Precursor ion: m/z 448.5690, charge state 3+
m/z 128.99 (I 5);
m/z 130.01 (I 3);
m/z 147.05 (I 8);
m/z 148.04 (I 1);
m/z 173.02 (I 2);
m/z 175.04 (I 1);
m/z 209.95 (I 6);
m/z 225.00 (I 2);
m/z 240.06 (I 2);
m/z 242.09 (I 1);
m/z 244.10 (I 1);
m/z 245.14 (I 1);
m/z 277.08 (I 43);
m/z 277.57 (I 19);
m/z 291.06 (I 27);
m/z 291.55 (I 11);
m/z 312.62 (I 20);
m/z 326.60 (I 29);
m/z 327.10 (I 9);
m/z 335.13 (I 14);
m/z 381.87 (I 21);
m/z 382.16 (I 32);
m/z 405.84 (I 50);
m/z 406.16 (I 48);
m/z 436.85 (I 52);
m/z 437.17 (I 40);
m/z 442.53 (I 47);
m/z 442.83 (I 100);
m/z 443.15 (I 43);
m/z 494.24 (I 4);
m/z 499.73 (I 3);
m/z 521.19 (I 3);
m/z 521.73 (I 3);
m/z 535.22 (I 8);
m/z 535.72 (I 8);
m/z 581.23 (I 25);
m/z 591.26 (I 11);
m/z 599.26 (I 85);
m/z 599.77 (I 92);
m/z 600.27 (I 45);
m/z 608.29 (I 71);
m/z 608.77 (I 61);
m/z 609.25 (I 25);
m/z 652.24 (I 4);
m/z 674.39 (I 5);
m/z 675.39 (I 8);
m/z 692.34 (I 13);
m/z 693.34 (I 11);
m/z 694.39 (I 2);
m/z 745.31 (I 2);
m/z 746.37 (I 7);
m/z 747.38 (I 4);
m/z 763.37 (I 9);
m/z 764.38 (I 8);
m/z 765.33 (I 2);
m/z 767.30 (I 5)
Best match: AERSHANRFQK (almost certain, 98%)
Theoretical neutral mass: 1342.6854 Da | Precursor error: -0.2 ppm | Matched intensity: 32% | Cleavages seen: 5 of 10 | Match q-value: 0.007 | Organism: Acidithiobacillus caldus | Precursor neutral mass: 1342.685 Da | Stretches of unproven order: A1-R3, S4-H5, N7-F9
Marked peaks:
- 147.05: y1
- 692.34: y5
- 763.37: y6
- 494.24: y8²⁺
- 581.23: b5
- 291.06: b5²⁺
- 652.24: b6
- 326.60: b6²⁺
- 535.72: b9²⁺
- 599.77: b10²⁺
- 675.39: y5-NH3
- 746.37: y6-NH3
- 382.16: y6²⁺ or y9³⁺
- 442.83: precursor-H2O³⁺
- 747.38: y6-NH3 13C

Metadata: The biological source of the sample is Acidithiobacillus caldus. Sample conditions: material: planktonic cells. Cleavage enzyme: trypsin. Spectrometer: LTQ Orbitrap Elite. Expect fragment mass errors of up to 0.5 m/z.